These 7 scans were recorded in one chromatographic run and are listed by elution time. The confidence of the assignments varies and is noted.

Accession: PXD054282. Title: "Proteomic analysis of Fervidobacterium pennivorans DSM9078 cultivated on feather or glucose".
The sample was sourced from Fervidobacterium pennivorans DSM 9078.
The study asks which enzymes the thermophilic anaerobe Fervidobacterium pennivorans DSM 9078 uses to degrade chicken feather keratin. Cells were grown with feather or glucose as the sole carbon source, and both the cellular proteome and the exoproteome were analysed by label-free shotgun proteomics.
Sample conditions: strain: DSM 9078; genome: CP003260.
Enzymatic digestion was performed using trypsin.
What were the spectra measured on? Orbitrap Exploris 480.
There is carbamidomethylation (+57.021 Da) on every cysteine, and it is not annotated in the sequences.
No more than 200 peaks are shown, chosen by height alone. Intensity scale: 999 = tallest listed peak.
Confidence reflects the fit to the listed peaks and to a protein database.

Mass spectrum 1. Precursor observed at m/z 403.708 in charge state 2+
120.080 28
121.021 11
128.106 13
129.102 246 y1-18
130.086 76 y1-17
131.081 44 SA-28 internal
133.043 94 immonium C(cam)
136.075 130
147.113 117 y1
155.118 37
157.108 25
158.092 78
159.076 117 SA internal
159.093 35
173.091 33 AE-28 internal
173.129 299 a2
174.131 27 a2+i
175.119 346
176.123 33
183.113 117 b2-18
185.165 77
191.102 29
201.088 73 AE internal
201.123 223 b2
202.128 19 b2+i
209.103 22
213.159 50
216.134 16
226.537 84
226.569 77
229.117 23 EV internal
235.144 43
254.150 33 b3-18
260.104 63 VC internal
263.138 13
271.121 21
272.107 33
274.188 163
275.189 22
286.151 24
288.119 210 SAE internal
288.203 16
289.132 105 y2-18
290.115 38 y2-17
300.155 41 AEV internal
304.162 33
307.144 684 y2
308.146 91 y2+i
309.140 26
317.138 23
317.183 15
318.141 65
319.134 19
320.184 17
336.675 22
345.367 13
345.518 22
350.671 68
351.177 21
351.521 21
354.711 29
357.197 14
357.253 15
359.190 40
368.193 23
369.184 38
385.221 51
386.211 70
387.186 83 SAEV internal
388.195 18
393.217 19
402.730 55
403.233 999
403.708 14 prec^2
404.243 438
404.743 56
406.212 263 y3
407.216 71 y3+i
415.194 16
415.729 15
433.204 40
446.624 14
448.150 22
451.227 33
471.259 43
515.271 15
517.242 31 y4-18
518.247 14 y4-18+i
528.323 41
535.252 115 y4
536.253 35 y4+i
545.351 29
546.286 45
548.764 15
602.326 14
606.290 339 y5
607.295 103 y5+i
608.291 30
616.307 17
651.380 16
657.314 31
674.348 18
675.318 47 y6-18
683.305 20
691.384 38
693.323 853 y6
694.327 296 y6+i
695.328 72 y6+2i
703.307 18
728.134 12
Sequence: ISAEVCK (confidence 0.99)
Matched intensity: 55%; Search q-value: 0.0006; Measured neutral mass: 805.401 Da

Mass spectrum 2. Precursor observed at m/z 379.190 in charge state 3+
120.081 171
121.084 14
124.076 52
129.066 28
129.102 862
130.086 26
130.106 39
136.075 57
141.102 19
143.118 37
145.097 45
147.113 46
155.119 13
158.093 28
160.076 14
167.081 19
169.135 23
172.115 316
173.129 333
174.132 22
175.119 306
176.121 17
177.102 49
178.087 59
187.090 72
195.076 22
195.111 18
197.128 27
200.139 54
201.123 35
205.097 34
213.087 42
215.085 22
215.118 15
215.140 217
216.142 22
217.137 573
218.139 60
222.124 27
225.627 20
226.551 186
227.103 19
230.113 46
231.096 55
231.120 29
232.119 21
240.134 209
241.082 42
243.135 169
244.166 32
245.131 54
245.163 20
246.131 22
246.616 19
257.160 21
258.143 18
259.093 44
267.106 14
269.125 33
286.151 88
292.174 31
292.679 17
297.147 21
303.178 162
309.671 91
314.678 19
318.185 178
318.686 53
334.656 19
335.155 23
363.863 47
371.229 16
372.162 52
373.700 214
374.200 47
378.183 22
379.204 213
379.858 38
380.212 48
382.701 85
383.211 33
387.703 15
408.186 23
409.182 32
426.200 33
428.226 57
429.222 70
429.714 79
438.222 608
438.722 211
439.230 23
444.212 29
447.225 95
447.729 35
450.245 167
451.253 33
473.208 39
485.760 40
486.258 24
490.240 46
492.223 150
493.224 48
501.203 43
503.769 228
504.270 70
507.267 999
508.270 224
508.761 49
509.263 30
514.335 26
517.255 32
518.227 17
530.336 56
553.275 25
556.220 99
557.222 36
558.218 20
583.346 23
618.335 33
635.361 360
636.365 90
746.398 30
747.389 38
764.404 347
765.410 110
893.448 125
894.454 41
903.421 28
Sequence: unassigned
Measured neutral mass: 1134.548 Da

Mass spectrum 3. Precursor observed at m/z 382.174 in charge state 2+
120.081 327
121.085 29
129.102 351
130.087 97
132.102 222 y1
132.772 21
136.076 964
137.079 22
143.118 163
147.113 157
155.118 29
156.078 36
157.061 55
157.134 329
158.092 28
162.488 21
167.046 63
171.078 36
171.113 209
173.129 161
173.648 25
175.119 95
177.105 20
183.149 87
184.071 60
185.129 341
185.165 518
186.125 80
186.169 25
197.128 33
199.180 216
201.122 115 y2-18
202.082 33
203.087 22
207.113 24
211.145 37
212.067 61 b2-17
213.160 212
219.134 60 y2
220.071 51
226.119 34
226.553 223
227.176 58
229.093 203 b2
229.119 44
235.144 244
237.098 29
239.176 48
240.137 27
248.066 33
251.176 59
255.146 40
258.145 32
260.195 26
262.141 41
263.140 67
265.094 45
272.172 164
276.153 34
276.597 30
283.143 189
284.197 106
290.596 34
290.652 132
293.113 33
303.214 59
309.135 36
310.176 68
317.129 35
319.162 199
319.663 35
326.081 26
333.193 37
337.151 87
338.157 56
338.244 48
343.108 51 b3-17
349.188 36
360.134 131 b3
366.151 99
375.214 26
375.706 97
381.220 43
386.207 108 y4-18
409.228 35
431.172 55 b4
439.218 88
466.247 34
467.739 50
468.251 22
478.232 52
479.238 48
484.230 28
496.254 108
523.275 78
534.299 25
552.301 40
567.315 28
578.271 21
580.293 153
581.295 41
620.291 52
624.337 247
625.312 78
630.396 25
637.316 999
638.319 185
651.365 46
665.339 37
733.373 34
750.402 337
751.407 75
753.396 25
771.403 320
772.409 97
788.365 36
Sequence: NNMANSL (confidence 0.55)
Measured neutral mass: 762.333 Da

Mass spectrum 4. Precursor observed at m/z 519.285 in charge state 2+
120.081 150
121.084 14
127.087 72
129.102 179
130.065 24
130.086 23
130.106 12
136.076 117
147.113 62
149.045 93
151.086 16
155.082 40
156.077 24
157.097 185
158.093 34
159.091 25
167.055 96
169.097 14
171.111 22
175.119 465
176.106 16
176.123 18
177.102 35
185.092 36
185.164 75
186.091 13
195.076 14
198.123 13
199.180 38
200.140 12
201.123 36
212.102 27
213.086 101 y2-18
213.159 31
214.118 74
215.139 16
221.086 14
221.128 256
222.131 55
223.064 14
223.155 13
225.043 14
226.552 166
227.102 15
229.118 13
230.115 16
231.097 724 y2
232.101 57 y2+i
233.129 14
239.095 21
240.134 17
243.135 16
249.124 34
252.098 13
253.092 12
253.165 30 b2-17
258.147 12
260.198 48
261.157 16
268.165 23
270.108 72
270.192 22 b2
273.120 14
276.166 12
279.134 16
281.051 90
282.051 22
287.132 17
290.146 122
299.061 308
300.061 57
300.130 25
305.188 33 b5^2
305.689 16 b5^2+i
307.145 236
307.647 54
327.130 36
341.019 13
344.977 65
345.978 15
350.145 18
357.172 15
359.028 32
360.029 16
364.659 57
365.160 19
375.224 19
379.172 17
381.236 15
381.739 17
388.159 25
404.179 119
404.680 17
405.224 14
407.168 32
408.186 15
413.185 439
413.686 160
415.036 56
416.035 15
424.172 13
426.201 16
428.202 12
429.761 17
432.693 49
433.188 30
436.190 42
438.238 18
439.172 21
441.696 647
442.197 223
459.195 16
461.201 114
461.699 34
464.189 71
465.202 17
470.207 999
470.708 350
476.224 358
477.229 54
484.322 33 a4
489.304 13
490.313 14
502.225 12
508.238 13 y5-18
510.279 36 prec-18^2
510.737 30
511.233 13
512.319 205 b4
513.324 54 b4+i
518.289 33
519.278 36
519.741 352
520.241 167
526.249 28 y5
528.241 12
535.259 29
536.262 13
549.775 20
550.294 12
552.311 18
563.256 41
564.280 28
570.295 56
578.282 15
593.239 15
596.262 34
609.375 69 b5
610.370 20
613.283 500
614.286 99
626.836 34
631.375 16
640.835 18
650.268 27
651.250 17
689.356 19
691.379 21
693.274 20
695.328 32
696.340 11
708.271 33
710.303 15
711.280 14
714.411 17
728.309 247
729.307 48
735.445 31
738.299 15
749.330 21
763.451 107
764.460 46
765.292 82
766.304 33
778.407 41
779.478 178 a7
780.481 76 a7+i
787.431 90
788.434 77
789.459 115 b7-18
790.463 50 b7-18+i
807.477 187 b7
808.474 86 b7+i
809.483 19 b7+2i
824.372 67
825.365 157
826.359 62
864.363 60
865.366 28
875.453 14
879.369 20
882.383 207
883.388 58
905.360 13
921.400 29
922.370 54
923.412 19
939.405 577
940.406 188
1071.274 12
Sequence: IRLEPPTPD (confidence 0.30)
Measured neutral mass: 1036.555 Da

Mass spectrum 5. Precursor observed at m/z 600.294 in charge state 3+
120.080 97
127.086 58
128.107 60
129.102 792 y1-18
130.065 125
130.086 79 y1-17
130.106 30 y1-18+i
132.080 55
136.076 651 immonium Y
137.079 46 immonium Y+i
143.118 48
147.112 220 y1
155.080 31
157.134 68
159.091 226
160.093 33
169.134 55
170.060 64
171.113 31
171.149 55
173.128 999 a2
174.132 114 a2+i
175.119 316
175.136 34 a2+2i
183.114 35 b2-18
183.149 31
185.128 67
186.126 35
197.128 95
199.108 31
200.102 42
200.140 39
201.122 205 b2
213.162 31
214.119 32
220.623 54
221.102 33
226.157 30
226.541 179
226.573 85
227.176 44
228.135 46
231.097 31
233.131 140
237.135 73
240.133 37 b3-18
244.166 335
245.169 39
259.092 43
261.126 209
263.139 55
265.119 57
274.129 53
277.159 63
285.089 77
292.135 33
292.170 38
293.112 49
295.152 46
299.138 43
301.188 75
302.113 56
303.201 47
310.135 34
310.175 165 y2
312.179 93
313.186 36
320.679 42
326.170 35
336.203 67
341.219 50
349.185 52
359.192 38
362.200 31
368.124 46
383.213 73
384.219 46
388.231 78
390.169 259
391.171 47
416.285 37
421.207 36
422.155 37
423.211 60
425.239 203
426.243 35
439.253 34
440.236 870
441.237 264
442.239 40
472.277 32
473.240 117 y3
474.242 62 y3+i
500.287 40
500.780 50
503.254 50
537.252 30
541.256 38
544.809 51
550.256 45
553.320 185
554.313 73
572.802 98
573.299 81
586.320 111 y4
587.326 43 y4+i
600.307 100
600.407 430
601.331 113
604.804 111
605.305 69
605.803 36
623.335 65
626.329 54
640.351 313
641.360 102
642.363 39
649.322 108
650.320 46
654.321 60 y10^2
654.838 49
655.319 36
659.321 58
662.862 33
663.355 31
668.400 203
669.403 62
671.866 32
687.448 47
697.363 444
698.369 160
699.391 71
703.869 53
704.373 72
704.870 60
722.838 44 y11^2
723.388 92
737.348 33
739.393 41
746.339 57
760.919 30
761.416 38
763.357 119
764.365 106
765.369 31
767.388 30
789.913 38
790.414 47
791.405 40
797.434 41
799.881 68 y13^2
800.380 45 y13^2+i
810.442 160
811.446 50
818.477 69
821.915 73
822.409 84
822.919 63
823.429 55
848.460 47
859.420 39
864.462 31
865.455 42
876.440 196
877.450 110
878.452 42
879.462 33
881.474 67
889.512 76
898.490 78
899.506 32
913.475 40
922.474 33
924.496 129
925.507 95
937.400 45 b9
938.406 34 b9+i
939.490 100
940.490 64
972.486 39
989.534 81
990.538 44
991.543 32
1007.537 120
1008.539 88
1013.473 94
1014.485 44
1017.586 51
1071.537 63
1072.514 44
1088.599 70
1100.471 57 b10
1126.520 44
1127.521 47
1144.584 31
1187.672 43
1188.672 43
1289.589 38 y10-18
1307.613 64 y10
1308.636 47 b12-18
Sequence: TVGPHSQDDYLLYYK (confidence 0.95)
Matched intensity: 24%; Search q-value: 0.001; Measured neutral mass: 1797.860 Da

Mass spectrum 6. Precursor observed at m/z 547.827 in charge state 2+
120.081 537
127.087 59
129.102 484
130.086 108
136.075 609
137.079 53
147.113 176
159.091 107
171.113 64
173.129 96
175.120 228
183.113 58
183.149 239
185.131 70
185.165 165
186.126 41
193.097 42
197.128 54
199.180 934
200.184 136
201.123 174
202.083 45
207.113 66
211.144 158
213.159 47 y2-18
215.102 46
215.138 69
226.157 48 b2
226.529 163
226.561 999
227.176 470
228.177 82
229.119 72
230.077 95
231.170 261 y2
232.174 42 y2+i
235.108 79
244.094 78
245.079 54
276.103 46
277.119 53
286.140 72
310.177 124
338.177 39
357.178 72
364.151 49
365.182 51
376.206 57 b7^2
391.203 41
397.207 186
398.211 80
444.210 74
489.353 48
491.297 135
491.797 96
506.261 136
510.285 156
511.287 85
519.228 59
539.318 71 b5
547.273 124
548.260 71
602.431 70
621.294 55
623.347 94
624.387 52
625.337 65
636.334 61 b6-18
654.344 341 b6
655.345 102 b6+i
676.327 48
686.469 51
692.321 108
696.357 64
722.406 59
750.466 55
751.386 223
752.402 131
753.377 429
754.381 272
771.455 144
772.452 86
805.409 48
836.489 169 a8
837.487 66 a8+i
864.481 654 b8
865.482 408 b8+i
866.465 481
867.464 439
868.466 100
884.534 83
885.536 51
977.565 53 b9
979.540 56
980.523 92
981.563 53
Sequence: KPEAIDPILV (confidence 0.85)
Matched intensity: 16%; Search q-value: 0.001; Measured neutral mass: 1093.639 Da

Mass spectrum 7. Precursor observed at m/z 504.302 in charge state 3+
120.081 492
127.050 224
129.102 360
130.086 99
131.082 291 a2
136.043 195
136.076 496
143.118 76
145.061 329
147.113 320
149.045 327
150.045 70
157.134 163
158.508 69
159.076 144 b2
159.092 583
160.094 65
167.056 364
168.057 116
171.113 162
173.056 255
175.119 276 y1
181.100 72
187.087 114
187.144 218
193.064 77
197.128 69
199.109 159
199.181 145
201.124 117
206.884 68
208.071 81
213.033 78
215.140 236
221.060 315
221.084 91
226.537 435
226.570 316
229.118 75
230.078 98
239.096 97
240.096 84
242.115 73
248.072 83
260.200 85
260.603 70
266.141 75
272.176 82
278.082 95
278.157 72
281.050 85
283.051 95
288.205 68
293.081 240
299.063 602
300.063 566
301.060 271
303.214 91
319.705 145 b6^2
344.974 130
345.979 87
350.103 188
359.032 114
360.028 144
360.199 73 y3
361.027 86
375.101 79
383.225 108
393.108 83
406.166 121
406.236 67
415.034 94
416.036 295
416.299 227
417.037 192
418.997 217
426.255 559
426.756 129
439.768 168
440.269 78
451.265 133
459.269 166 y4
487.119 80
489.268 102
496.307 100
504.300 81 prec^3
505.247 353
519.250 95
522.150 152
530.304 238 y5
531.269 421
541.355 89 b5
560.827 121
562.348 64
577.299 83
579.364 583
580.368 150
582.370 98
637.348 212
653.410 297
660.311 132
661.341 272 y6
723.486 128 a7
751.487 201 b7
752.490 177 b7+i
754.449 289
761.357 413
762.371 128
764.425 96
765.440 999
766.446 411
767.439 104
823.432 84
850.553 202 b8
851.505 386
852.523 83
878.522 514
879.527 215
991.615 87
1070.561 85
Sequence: ASLRLPIVMAVANR (confidence 0.90)
Matched intensity: 11%; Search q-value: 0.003; Measured neutral mass: 1509.884 Da